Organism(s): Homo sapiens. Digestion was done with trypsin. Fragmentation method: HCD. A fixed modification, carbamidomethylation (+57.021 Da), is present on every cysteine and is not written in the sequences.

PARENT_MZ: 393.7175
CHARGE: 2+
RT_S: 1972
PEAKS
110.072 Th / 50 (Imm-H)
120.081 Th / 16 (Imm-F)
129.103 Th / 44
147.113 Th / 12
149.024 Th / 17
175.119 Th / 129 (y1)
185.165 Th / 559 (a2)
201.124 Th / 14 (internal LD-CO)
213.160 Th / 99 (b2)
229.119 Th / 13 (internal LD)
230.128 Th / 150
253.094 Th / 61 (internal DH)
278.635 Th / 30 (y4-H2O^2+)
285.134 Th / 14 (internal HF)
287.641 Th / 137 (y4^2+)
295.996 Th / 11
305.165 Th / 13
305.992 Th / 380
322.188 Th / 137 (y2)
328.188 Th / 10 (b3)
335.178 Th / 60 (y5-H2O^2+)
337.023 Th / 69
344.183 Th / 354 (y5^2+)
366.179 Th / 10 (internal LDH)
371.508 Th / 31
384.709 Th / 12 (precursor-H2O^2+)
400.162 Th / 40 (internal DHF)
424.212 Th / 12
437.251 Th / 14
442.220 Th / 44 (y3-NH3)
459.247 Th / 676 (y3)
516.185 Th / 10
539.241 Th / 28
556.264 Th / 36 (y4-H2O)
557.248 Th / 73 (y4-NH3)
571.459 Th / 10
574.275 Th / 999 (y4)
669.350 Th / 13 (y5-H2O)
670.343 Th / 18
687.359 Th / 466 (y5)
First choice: VLDHFR
Probability: 0.99
PTMs: none; Elemental formula: C36H55N11O9; Theoretical neutral mass: 785.4184 Da; Precursor error: +2.6 ppm; Bonds covered: 5 of 5; Species: Homo sapiens; Precursor neutral mass: 785.420 Da